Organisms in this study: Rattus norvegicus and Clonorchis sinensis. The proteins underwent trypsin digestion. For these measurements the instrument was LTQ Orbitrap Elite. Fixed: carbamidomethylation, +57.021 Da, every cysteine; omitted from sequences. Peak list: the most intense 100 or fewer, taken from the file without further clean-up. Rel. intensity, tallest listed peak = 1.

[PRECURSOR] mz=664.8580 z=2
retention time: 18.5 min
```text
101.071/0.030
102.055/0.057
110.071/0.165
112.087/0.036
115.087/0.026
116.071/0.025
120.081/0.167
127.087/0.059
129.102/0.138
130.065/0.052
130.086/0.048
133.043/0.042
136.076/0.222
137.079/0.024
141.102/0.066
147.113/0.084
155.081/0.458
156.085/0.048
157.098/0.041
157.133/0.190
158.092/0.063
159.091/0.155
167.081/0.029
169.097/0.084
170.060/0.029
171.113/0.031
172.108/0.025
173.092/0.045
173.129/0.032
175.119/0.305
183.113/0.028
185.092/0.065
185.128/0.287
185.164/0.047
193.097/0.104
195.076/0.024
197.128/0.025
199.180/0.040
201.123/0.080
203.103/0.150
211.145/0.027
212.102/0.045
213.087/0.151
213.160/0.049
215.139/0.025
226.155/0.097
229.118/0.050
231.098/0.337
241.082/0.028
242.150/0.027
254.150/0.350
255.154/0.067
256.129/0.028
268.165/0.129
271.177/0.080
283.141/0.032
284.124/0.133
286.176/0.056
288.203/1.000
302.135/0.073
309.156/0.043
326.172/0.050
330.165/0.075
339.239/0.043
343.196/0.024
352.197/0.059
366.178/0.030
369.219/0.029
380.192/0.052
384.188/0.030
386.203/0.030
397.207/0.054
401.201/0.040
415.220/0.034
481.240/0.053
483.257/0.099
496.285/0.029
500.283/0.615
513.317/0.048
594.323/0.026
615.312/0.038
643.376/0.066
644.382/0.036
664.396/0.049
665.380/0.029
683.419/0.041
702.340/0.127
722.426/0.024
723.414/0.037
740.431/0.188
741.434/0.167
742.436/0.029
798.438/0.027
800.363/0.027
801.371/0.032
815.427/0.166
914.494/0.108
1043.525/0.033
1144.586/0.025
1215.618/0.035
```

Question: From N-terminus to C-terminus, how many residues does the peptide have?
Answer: Length: 12 residues.

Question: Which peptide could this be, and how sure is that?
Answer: IATEVLSDPDLR
Posterior probability: 99%
Alternative assignments: none

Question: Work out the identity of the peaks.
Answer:
- 288.203: y2
- 500.283: y4
- 175.119: y1
- 185.128: b2
- 157.133: a2
- 815.427: y7
- 284.124: ATE-H2O internal
- 268.165: b3-H2O
- 702.340: y6
- 914.494: y8
- 483.257: y4-NH3
- 271.177: y2-NH3
- 330.165: TEV internal
- 302.135: ATE internal
- 158.092: y1-NH3
- 102.055: imm(E)
- 286.176: b3
- 397.207: b4-H2O
- 326.172: PDL internal
- 401.201: ATEV internal
- 615.312: y5
- 112.087: imm(R-NH3)
- 1215.618: y11
- 415.220: b4
- 1043.525: y9
- 386.203: y3-NH3
- 1144.586: y10

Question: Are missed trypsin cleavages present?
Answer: None present.

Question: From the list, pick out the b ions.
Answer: b2, b3 and b4.

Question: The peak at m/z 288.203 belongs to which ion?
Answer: The signal at m/z 288.203 corresponds to y2, namely the last 2 residues (LR), charge 1+.

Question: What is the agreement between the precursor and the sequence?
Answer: The m/z should be 664.8564 in theory, so the error is +2.3 ppm.